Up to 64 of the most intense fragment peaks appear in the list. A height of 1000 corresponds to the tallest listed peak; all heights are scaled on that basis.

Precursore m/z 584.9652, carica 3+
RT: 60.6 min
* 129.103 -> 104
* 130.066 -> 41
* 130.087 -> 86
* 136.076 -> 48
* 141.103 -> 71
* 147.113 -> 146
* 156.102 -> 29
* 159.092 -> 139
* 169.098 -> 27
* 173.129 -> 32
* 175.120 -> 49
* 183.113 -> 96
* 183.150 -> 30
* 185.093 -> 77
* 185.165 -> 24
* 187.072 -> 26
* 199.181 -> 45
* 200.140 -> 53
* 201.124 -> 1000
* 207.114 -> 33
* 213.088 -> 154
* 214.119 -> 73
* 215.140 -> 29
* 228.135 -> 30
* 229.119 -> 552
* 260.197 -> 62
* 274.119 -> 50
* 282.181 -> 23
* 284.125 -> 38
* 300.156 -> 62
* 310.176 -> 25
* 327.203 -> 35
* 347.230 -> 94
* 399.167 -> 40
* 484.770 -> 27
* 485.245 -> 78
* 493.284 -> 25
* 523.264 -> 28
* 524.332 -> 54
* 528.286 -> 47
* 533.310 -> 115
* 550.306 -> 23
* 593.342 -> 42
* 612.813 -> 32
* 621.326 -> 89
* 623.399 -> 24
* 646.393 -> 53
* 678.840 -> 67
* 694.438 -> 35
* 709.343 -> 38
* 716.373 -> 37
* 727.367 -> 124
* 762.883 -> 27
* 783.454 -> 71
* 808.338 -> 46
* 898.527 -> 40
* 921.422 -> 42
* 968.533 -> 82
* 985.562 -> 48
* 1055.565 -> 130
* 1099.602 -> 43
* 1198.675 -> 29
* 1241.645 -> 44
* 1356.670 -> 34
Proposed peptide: DLAPDWSGQHIWSLK
Confidence: very high
Could also be: none found
Chemical formula: C81H117N21O23
Monoisotopic mass: 1751.8631 Da
Precursor error: +6.1 ppm
Precursor neutral mass: 1751.874 Da
Peak identities: 129.103 y(1)-H2O; 130.087 y(1)-NH3; 141.103 internal AP-CO; 147.113 y(1); 159.092 imm(W); 169.098 internal AP; 185.093 internal PD-CO; 201.124 a(2); 213.088 internal PD; 229.119 b(2); 260.197 y(2); 274.119 internal WS; 282.181 internal LAP; 284.125 internal APD; 300.156 b(3); 347.230 y(3); 399.167 internal PDW; 484.770 y(8)++; 485.245 y(12)+++; 528.286 y(9)++; 533.310 y(4); 612.813 y(10)-NH3++; 621.326 y(10)++; 646.393 y(5); 678.840 y(11)++; 727.367 y(12)++; 762.883 y(13)++; 783.454 y(6); 968.533 y(8); 1055.565 y(9); 1241.645 y(10); 1356.670 y(11)

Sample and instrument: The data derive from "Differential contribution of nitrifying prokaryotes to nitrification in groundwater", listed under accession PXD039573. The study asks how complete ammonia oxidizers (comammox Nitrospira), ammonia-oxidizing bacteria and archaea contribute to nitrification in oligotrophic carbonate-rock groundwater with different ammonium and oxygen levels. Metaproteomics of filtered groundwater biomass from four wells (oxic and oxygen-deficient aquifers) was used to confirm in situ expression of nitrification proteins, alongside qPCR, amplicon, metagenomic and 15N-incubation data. Sample conditions: material: groundwater filter biomass (0.2 µm); setting: karstic carbonate rock aquifer groundwater; extract: phenol-chloroform protein extract, in-gel tryptic digest. Proteins were subjected to digestion with trypsin. MS instrument: Q Exactive HF | fragmentation: HCD.